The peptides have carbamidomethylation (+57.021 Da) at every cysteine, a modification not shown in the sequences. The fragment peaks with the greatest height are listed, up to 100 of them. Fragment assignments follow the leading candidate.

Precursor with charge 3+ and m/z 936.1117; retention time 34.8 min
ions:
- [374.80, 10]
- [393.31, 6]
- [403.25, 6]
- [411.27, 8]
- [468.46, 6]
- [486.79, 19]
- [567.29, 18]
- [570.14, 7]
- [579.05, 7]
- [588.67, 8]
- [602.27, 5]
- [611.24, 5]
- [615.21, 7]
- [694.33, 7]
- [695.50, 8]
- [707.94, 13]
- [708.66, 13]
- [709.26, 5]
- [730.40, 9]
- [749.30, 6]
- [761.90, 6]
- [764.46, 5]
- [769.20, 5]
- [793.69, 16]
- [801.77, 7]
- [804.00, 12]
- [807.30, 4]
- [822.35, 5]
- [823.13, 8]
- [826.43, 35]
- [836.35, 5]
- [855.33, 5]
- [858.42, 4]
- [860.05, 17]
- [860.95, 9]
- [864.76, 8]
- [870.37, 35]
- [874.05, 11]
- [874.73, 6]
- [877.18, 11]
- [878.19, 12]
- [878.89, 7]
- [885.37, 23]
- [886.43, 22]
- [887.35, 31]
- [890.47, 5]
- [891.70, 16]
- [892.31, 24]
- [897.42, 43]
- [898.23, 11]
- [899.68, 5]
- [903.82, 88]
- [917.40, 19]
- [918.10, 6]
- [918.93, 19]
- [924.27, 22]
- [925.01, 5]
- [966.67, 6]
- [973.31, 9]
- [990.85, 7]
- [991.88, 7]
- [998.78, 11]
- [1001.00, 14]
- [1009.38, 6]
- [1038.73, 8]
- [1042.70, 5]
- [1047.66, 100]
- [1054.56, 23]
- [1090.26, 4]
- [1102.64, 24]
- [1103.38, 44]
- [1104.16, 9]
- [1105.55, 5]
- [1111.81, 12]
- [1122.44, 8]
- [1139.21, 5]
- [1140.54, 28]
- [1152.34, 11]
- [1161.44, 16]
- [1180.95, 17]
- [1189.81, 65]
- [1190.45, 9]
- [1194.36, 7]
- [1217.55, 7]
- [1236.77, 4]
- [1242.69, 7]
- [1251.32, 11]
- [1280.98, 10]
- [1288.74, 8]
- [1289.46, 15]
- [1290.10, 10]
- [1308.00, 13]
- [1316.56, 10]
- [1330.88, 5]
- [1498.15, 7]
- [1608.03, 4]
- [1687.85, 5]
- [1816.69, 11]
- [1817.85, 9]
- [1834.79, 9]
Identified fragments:
611.24 → y5
486.79 → y8 2+ +PS[Phospho]P
615.21 → y10 2+ +QE
694.33 → y12 2+ +TG
885.37 → y15 2+ +RPE
1047.66 → y18 2+ +PQV
1111.81 → y19 2+ +Q
1161.44 → y20 2+ +V
1189.81 → y21 2+ +G
826.43 → y22 3+ +V
1834.79 → b17
918.10 → b17 2+
966.67 → b18 2+ +P
1316.56 → b24 2+
878.19 → b24 3+
836.35 → y15-H3PO4 2+
1102.64 → y19-H2O 2+
1140.54 → y21-H3PO4 2+
887.35 → y24-H2O 3+
411.27 → b4-H2O
567.29 → b6-H2O
695.50 → b7-H2O
1687.85 → b16-H2O
1001.00 → b19-H3PO4 2+
998.78 → y18-H3PO4 2+ or y17 2+
1289.46 → y23 2+ or y12-H3PO4
903.82 → precursor-H3PO4 3+
Assignment: EVTVGVQPQVRPETGQEPS[Phospho]PPHSDR
Estimated probability: 98%
PTMs: phosphorylation on S19; Elemental formula: C115H185N36O44P; Calculated monoisotopic mass: 2805.3083 Da; Backbone bonds with an ion: 12 of 24; Source protein: Proline-rich protein 15 (Prr15, Q9D1T5); Taxon: Mus musculus; Order not shown by the fragments: E1-T3, P8-V10, R11-E13, T14-G15, Q16-E17, S19-P20, P21-D24

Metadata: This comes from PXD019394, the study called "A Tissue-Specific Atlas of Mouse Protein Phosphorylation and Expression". The sample comes from Mus musculus. Sample conditions: run type: fraction series; material: testis; extract: phosphopeptides, SCX-IMAC enrichment; fraction: 10. Digestion: trypsin. How were the spectra acquired? On LTQ Orbitrap, using CID. Low-resolution MS/MS; allow 0.5 m/z on fragment masses.